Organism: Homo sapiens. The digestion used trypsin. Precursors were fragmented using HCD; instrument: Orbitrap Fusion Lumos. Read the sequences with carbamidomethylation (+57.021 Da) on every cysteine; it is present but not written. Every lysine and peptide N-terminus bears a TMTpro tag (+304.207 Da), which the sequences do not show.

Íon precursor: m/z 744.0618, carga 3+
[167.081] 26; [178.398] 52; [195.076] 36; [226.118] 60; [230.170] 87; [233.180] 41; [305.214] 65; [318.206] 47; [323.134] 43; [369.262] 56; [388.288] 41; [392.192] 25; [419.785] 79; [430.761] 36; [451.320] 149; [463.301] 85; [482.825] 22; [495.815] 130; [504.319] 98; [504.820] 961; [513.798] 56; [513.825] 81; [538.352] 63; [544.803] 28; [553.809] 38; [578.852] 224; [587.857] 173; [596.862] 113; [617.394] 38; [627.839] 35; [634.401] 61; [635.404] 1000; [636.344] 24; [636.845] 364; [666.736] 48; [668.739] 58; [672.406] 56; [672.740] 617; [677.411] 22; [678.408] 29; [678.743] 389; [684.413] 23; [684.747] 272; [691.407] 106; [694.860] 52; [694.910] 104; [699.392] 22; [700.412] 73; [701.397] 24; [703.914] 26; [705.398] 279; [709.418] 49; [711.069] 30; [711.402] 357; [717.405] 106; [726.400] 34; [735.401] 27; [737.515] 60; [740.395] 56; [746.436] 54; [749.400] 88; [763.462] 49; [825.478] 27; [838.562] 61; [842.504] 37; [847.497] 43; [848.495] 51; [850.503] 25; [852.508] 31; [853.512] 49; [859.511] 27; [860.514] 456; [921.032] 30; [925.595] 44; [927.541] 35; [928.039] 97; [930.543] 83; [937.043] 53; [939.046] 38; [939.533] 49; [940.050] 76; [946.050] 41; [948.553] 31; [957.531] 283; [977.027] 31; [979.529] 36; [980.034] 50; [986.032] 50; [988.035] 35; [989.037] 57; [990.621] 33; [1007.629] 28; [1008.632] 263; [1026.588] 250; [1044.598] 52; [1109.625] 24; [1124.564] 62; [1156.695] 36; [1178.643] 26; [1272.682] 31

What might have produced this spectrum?
KTST[Phospho]PS[Phospho]PQPSK
Assignment confidence: 0.99
Other possibilities: none

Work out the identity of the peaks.
y3	635.404
b4-H3PO4++	504.820
y5	860.514
b6-H3PO4++	636.845
precursor-H3PO4+++	711.402
b4-H3PO4	1008.632
y7-H3PO4	1026.588
y1	451.320
b8-H3PO4++	749.400
b3++	463.301
b2++	419.785
cleaved tag	305.214
y2	538.352
y7	1124.564
b2	838.562
b1	737.515
PQ internal	226.118
y7-H3PO4++	513.798
b1++	369.262
y4-NH3	746.436
y4	763.462
y3++	318.206
b3	925.595
b4++	553.809
y3-H2O	617.394
y5-H2O	842.504
y5++	430.761
b6-H3PO4	1272.682
b4-H2O++	544.803

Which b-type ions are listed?
b1, b2, b3 and b4.

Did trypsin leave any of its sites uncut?
Number missed: 1, directly after K1.

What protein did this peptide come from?
Structural maintenance of chromosomes protein 5 (SMC5, Q8IY18), residues 7 to 17.

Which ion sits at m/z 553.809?
m/z 553.809 = b4++; the first 4 residues (KTST), charge 2+.